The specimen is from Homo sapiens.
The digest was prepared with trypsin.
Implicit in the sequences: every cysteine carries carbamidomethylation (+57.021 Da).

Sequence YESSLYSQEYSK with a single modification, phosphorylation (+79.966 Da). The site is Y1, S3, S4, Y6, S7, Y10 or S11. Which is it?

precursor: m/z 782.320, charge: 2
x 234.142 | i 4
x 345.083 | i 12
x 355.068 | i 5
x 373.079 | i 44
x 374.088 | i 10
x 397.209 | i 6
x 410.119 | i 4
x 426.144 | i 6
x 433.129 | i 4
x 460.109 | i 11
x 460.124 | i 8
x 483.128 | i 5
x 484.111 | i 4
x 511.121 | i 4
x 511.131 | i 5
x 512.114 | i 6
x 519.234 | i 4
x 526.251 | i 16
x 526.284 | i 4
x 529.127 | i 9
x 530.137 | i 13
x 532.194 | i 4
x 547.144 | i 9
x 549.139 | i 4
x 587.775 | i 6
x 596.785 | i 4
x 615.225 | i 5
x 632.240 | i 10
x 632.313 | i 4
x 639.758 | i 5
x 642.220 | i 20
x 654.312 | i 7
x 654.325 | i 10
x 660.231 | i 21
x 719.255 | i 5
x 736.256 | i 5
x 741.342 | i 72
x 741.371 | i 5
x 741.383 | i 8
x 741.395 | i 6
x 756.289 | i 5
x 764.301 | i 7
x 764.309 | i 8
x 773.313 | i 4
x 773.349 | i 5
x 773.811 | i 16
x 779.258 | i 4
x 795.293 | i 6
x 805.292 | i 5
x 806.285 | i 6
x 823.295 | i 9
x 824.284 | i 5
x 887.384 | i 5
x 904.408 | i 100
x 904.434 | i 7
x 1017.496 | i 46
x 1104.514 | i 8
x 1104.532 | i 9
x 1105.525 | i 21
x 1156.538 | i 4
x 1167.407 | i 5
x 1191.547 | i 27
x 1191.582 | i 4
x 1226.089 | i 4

The modified site is Y1, giving Y(ph)ESSLYSQEYSK. Y1 fits b2 at 373.079 and y10 at 1191.547; the alternative, S3, fails to. Take b2 at 373.079, b3 at 460.109 and y10 at 1191.547: this evidence fits Y1 and not S4. The signal assigned to b2 at 373.079, y7 at 904.408 and y8 at 1017.496 is compatible with Y1 and not with Y6.

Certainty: near certain
Identified fragments: 234.14 y2 +SK | 397.21 y3 +Y | 526.25 y4 +E | 654.31 y5 +Q | 741.34 y6 +S | 904.41 y7 +Y | 1017.50 y8 +L | 1104.51 y9 +S | 1191.55 y10 +S | 373.08 b2 +Y(ph)E | 460.11 b3 +S | 547.14 b4 +S | 660.23 b5 +L | 823.30 b6 +Y | 1167.41 b9 +SQE | 887.38 y7-NH3 | 587.78 y10-NH3(2+) | 355.07 b2-H2O | 529.13 b4-H2O | 642.22 b5-H2O | 805.29 b6-H2O | 345.08 a2 | 795.29 a6 | 773.31 p-H2O(2+) | 773.81 p-NH3(2+)